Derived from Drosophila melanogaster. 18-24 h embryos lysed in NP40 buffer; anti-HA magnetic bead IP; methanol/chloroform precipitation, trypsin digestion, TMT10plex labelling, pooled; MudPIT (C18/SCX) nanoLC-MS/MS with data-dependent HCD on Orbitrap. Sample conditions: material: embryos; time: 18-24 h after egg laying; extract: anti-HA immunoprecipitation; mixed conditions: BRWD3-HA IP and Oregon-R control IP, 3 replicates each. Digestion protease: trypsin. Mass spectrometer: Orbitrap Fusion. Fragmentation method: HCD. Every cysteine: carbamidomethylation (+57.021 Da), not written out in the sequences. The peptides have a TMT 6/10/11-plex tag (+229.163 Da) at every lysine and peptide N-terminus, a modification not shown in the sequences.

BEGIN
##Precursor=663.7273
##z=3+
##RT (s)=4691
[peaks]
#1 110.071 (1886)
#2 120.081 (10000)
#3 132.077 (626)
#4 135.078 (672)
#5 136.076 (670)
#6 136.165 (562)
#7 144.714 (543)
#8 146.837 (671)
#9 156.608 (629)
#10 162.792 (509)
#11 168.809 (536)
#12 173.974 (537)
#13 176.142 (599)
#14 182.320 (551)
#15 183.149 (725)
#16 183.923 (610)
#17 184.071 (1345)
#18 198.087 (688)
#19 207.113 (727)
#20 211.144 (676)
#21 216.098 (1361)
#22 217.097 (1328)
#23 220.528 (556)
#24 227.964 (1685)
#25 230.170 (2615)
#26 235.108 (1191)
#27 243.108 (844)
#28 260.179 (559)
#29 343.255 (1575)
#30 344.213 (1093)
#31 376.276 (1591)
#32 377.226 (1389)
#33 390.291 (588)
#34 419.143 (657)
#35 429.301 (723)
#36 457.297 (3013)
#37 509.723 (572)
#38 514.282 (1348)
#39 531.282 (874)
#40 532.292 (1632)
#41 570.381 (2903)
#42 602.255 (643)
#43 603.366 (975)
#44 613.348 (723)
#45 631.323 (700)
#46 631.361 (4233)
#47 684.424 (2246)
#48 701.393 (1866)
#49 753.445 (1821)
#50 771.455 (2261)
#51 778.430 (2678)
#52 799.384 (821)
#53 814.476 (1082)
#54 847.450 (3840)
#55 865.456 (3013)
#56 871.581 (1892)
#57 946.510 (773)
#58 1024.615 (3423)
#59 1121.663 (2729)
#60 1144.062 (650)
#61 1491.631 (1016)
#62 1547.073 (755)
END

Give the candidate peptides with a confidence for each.
1. NLLNSPPPLLNTPTLR | very high, 99%

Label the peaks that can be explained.
230.170,whole tag
344.213,b1
429.301,a2
457.297,b2
570.381,b3
684.424,b4
701.393,y6
753.445,b5-H2O
771.455,b5
814.476,y7
1024.615,y9
1121.663,y10

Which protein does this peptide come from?
Multiplexin transcript 11 (dmp, B2YGF8), residues 754 to 769 (shared; other genes: 1).